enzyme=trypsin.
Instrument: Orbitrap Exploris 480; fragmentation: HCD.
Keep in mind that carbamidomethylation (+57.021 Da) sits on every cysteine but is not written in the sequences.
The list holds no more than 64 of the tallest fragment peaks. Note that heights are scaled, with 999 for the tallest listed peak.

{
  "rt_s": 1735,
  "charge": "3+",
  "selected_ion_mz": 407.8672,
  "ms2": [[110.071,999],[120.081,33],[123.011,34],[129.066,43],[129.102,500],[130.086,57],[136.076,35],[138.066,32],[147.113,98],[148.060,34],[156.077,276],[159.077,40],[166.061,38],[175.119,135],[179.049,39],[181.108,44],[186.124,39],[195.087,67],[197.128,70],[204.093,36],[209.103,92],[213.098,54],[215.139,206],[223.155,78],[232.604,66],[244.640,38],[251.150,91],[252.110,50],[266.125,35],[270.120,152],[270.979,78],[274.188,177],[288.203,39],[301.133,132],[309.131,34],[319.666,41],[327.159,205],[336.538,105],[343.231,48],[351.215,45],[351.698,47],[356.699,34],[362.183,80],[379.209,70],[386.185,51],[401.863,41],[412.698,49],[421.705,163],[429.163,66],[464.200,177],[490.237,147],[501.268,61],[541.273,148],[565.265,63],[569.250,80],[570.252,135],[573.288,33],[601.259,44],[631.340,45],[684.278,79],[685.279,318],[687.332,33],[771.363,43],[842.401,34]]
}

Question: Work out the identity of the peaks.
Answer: {"immonium H": 110.071, "internal AG": 129.066, "y1-H2O": 138.066, "y1": 156.077, "internal HA-CO": 181.108, "y2-H2O": 195.087, "y4^2": 204.093, "internal HA": 209.103, "y2": 213.098, "a2": 215.139, "internal IH-CO": 223.155, "y5^2": 232.604, "internal IH": 251.150, "y3-H2O": 252.110, "internal HAG": 266.125, "y3": 270.120, "y6^2": 301.133, "internal GHGG": 309.131, "y10^3": 327.159, "b3-H2O": 362.183, "internal IHAG": 379.209, "y8^2": 386.185, "p-H2O^3": 401.863, "y9^2": 421.705, "y5": 464.200, "y10^2": 490.237, "y6": 601.259, "y8": 771.363, "y9": 842.401}

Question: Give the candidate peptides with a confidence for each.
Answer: EIHAGLHGHGGH (99%)